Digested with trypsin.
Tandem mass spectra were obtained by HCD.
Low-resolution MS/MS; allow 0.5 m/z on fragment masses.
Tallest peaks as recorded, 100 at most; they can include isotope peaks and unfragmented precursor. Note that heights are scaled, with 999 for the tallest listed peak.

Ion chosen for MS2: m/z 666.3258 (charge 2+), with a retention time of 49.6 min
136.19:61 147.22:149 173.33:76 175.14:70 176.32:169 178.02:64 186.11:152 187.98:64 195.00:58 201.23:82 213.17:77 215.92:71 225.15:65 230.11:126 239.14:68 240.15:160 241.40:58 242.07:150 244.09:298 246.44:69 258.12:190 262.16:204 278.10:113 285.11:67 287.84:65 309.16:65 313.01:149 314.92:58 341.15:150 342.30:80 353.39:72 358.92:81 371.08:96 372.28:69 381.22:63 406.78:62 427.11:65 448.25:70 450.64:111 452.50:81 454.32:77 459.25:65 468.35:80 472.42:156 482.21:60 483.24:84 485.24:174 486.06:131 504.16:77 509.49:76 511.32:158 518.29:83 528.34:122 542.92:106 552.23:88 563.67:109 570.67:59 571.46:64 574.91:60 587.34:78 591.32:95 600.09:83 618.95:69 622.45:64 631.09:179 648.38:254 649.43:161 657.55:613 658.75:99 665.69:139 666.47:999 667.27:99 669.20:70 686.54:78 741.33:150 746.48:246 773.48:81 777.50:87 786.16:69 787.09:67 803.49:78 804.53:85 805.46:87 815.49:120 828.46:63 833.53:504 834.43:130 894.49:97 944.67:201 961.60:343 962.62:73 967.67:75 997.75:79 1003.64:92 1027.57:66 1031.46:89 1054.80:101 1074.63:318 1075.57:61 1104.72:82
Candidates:
* QELQSDLEVDR (99%)
Modifications: none | Error: +0.4 ppm | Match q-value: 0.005 | Species: Deinococcus radiodurans | Neutral mass: 1330.637 Da
Identified fragments: 175.14 y1, 518.29 y4, 746.48 y6, 833.53 y7, 961.60 y8, 1074.63 y9, 258.12 b2, 815.49 y7-H2O, 240.15 b2-H2O, 230.11 a2, 657.55 prec-H2O^2+, 834.43 y7 isotope, 962.62 y8 isotope, 1075.57 y9 isotope